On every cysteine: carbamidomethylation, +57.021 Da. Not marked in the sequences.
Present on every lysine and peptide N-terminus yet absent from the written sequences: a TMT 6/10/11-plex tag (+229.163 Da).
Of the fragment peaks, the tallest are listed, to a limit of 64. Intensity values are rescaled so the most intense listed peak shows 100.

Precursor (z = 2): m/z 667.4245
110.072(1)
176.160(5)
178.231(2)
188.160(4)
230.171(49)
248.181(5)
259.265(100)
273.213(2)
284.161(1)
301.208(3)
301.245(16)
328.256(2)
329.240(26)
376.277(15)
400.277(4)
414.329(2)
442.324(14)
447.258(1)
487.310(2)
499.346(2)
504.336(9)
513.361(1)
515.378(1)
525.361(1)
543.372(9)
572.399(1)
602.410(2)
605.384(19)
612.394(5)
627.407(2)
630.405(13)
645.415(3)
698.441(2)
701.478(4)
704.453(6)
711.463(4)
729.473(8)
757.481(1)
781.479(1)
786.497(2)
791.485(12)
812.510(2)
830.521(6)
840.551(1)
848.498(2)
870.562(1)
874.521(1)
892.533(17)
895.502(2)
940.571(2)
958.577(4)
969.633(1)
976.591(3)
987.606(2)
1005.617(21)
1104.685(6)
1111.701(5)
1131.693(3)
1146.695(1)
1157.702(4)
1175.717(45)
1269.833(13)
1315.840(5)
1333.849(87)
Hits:
#1 VLTSVTQK, 0.99
Chemical formula: C54[13C]8H110N12[15N]2O17
Precursor mass error: -2.8 ppm
Matched intensity: 60%
Backbone bonds with an ion: 7 of 7
Organism: Bacillus subtilis
Residues whose order the peaks leave open: none
Peak assignments: 230.171 [whole tag], 301.245 [a1], 329.240 [b1], 376.277 [y1], 414.329 [a2], 442.324 [b2], 487.310 [y2-NH3], 504.336 [y2], 515.378 [a3], 525.361 [b3-H2O], 543.372 [b3], 602.410 [a4], 605.384 [y3], 612.394 [b4-H2O], 630.405 [b4], 701.478 [a5], 704.453 [y4], 711.463 [b5-H2O], 729.473 [b5], 791.485 [y5], 812.510 [b6-H2O], 830.521 [b6], 874.521 [y6-H2O], 892.533 [y6], 940.571 [b7-H2O], 958.577 [b7], 987.606 [y7-H2O], 1005.617 [y7], 1333.849 [precursor]

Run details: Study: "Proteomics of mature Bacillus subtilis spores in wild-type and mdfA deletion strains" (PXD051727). Organism of origin: Bacillus subtilis PY79. Digest: trypsin. The spectra were recorded on Orbitrap Fusion.